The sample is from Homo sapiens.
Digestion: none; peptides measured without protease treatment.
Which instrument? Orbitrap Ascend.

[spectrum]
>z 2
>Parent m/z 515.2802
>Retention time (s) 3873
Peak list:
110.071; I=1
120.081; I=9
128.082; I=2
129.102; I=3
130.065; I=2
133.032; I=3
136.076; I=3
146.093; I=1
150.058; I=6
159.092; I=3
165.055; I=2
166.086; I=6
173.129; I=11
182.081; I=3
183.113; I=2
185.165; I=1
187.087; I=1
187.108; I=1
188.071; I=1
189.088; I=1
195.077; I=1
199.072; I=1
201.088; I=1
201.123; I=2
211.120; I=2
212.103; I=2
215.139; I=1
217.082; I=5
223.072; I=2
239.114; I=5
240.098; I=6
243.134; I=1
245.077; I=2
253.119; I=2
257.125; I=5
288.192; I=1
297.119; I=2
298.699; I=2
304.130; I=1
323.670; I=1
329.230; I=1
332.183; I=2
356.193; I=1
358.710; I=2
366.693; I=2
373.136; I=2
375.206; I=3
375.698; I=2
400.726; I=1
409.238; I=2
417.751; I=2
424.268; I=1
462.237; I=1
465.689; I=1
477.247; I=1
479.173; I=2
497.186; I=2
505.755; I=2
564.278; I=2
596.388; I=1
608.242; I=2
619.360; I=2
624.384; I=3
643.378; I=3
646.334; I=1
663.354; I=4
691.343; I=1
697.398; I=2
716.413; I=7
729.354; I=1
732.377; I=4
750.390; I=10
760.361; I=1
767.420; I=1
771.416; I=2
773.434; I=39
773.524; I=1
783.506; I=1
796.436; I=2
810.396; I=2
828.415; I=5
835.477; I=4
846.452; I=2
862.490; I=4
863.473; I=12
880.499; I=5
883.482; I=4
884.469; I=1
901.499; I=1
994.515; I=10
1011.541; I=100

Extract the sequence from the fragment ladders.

Precursor (2+) at m/z 515.2802: neutral mass 1028.546 Da.

y ions in order from the C-terminus, measured from water plus a proton (19.018):
y1 150.058: +131.040 = M
y(n) 619.360: +469.302 = a gap (residues unknown)
y(n) 716.413: +97.053 = P
y(n) 773.434: +57.021 = G
y(n) 901.499: +128.065 = Q
From the last y ion to the whole peptide (MH+): 128.05 = Q

b ions: N-terminus first, starting mass one proton (1.007):
b2 257.125: +256.118 = maybe Q + Q
b(n) 767.420: +510.295 = a gap (residues unknown)
b(n) 880.499: +113.079 = L/I
MH+ minus water minus the last b ion: 131.04 = M

Joining the ladders at b 767.420 and y 619.360: 356.22 = a gap (residues unknown)

Result: QQGP[356.22]LM, incomplete where a mass is shown. L = Leu or Ile.

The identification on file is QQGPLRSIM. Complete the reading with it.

The gap of 356.22 is LRS, calculated 356.217.
The whole peptide comes to 1028.544 Da, against 1028.546 measured.

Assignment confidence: 99%
Marked peaks: 150.058 (y1), 239.114 (b2-H2O), 240.098 (b2-NH3), 257.125 (b2), 297.119 (b3-NH3), 332.183 (b6-NH3²⁺), 358.710 (y6²⁺), 375.206 (b7-H2O²⁺), 375.698 (b7-NH3²⁺), 424.268 (int(GPLR)), 619.360 (y5), 663.354 (b6-NH3), 716.413 (y6), 750.390 (b7-NH3), 767.420 (b7), 773.434 (y7), 862.490 (b8-H2O), 863.473 (b8-NH3), 880.499 (b8), 883.482 (y8-H2O), 884.469 (y8-NH3), 901.499 (y8)